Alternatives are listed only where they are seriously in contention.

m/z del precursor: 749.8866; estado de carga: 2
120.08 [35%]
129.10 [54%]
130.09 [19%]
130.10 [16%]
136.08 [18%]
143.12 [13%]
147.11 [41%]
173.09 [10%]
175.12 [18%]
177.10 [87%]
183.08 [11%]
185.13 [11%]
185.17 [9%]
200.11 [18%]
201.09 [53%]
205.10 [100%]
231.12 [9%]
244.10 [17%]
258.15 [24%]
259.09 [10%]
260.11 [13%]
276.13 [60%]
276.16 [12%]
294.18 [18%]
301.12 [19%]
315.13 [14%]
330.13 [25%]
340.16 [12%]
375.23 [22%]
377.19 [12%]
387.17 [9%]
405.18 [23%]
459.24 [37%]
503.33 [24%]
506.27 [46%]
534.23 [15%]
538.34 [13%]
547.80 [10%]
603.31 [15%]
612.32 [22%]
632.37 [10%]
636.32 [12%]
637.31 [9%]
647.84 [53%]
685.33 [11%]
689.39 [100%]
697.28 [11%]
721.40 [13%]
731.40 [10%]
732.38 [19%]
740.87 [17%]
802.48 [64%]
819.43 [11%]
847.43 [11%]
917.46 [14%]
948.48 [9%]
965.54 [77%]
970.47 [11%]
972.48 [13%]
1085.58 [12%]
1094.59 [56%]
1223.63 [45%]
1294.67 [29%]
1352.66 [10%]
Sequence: GFAEEYLGEKVEK (near certain, 99%)
Modified residues: none; Precursor mass error: +15.7 ppm; Cleavages seen: 10 of 12; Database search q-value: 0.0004; Order not fixed by the main ion series: G1-F2, V11-E12
Assigned peaks:
120.08 [35%] (imm(F))
129.10 [54%] (y1-H2O)
130.09 [19%] (y1-NH3)
130.10 [16%] (?)
136.08 [18%] (imm(Y))
143.12 [13%] (?)
147.11 [41%] (y1)
173.09 [10%] (AE-CO internal)
175.12 [18%] (?)
177.10 [87%] (a2)
183.08 [11%] (AE-H2O internal)
185.13 [11%] (?)
185.17 [9%] (?)
200.11 [18%] (?)
201.09 [53%] (AE internal)
205.10 [100%] (b2)
231.12 [9%] (?)
244.10 [17%] (?)
258.15 [24%] (y2-H2O)
259.09 [10%] (EE internal)
260.11 [13%] (?)
276.13 [60%] (b3)
276.16 [12%] (?)
294.18 [18%] (?)
301.12 [19%] (?)
315.13 [14%] (?)
330.13 [25%] (AEE internal)
340.16 [12%] (?)
375.23 [22%] (y3)
377.19 [12%] (a4)
387.17 [9%] (b4-H2O)
405.18 [23%] (b4)
459.24 [37%] (?)
503.33 [24%] (y4)
506.27 [46%] (?)
534.23 [15%] (b5)
538.34 [13%] (?)
547.80 [10%] (y9++)
603.31 [15%] (y10-H2O++)
612.32 [22%] (y10++)
632.37 [10%] (y5)
636.32 [12%] (?)
637.31 [9%] (?)
647.84 [53%] (y11++)
685.33 [11%] (?)
689.39 [100%] (y6)
697.28 [11%] (?)
721.40 [13%] (?)
731.40 [10%] (?)
732.38 [19%] (?)
740.87 [17%] (precursor-H2O++)
802.48 [64%] (y7)
819.43 [11%] (?)
847.43 [11%] (?)
917.46 [14%] (?)
948.48 [9%] (?)
965.54 [77%] (y8)
970.47 [11%] (?)
972.48 [13%] (?)
1085.58 [12%] (?)
1094.59 [56%] (y9)
1223.63 [45%] (y10)
1294.67 [29%] (y11)
1352.66 [10%] (b12)

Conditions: Sample details: material: bacterial cells; medium: meat simulation medium; time: exponential growth phase. Peptides were produced with trypsin as the protease. Fragment spectra were generated by HCD and measured on Q Exactive HF-X.